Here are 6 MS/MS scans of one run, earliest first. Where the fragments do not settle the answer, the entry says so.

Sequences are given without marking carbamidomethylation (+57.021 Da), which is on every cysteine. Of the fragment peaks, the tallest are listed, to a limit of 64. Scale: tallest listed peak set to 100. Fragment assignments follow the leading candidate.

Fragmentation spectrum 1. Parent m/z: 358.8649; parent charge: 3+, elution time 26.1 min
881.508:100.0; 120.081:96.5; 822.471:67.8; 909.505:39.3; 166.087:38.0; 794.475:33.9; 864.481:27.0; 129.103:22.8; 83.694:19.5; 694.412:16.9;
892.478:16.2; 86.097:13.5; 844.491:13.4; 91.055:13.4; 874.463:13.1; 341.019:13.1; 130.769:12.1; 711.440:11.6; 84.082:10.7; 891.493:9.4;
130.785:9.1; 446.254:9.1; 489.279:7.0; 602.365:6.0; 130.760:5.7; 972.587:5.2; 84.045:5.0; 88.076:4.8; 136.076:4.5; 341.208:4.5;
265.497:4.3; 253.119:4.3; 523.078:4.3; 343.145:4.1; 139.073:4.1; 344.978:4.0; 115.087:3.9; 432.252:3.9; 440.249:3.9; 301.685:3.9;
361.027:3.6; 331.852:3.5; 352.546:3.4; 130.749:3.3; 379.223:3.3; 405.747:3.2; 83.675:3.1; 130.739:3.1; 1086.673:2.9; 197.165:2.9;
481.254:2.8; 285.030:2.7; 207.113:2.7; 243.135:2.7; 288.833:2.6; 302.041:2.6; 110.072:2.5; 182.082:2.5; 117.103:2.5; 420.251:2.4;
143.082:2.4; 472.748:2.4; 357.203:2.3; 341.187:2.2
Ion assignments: none made
Match: no reliable match

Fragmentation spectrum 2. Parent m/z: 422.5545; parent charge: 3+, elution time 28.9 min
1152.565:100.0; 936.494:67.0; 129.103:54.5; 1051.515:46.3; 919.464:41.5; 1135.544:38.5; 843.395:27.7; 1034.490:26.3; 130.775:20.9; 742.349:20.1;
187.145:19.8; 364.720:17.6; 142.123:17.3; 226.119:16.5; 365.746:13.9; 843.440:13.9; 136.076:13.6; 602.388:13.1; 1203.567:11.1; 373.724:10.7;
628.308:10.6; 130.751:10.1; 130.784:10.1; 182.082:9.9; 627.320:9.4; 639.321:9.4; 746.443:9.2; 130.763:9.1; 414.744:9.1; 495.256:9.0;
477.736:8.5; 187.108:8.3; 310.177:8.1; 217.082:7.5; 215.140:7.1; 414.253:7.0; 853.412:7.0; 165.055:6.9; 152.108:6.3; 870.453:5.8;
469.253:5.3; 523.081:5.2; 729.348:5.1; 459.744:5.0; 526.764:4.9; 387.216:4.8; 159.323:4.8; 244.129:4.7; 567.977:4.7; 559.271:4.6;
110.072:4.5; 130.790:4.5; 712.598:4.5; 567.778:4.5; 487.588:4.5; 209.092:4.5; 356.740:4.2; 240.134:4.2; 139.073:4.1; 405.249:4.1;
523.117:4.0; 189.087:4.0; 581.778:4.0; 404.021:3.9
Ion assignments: none made
Match: unknown

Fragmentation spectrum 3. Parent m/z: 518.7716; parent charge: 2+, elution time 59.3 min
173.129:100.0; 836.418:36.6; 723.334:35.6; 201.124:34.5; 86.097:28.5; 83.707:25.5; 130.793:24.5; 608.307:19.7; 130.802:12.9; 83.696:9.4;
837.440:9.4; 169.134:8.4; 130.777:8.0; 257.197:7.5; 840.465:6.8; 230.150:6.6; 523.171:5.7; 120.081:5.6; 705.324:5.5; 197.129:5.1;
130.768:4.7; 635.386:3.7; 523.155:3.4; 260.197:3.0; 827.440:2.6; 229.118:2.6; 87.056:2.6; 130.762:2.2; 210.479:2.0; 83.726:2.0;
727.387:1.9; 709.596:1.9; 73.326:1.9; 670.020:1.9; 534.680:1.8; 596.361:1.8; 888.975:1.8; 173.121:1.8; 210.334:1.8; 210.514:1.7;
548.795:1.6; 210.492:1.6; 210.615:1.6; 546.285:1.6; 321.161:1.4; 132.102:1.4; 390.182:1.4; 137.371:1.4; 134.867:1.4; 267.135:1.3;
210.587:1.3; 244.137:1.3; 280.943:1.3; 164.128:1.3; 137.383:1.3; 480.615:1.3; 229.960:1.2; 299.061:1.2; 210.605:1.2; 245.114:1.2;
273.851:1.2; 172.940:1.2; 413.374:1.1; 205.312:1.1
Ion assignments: 86.10 (imm. L/I) | 132.10 (y1+) | 173.13 (a2+) | 201.12 (b2+) | 229.12 (internal LD) | 230.15 (internal TK) | 260.20 (y2+) | 390.18 (internal CTK) | 608.31 (y5+) | 705.32 (y6-H2O+) | 723.33 (y6+) | 836.42 (y7+)
Match: SLLDSCTKL - 90%
Modified residues: only the fixed ones
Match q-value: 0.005

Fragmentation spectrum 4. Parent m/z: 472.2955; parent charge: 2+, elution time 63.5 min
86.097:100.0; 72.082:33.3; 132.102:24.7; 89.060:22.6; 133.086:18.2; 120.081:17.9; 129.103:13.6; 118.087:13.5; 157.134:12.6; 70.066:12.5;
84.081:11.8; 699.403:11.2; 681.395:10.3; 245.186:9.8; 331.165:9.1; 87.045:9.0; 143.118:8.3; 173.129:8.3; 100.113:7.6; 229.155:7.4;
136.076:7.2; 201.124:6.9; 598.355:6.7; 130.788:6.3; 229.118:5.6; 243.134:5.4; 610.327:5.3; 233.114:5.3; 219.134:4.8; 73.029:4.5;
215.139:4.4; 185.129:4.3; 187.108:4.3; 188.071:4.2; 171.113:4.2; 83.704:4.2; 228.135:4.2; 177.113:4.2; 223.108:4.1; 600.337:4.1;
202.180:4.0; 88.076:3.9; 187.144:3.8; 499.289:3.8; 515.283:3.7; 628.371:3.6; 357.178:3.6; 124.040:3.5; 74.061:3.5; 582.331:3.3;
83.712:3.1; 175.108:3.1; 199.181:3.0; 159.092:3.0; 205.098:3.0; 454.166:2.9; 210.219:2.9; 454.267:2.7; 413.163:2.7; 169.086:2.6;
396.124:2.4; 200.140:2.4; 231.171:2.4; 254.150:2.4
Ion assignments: none made
Match: unidentified

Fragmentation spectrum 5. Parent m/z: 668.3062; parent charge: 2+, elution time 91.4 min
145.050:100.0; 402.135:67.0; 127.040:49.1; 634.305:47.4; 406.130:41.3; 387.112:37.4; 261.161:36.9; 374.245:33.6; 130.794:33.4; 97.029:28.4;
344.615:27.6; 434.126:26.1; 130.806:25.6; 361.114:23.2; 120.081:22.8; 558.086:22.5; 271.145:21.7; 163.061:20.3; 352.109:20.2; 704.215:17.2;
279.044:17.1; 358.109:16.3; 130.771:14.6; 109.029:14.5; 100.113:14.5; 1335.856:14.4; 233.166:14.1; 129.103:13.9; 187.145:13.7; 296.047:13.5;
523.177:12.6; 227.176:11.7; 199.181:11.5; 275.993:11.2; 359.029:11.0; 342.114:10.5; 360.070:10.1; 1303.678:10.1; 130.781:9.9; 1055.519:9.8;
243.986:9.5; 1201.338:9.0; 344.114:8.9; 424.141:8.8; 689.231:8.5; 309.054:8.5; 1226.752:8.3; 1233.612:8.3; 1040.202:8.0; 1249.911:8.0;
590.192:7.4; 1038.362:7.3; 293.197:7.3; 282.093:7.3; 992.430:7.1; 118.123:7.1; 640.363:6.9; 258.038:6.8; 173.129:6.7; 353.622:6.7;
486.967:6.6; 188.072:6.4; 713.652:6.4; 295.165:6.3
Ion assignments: none made
Match: not identified

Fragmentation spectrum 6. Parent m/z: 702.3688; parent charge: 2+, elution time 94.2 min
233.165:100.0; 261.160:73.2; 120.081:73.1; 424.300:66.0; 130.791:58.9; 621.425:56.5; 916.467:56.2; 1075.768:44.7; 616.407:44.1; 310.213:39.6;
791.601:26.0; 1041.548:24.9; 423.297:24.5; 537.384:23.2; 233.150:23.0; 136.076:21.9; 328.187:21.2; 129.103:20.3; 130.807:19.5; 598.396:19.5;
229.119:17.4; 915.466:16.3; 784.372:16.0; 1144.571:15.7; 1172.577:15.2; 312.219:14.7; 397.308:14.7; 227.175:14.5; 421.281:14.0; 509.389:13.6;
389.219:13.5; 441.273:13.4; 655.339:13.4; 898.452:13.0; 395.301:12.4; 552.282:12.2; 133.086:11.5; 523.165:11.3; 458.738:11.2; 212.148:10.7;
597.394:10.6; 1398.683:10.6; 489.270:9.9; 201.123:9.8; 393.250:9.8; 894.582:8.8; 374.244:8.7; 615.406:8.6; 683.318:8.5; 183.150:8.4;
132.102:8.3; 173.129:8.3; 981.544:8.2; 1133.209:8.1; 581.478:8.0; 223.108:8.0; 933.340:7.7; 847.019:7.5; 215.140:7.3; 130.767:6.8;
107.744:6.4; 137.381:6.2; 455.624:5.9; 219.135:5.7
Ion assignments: 120.08 (imm. F) | 132.10 (y1+) | 136.08 (imm. Y) | 215.14 (y2-H2O+) | 233.15 (y2+) | 233.17 (a2+) | 261.16 (b2+) | 374.24 (b3+) | 389.22 (internal PYK) | 489.27 (b4+) | 552.28 (internal PYKY) | 683.32 (internal PYKYM) | 784.37 (internal PYKYMT) | 915.47 (y7+)
Match: FLLDPYKYMTL - 95%
Modified residues: none
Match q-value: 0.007

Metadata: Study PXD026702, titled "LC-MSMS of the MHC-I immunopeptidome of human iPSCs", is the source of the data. The sample derives from Homo sapiens. Experimental condition: strain: Fibro-iPSC; material: cells; treatment: interferon gamma; dose: 40 ng/mL; time: 72 hours; extract: MHC class I immunoprecipitation (W6/32). Peptides analyzed as is, no protease digest. Tandem mass spectra were obtained on Q Exactive HF.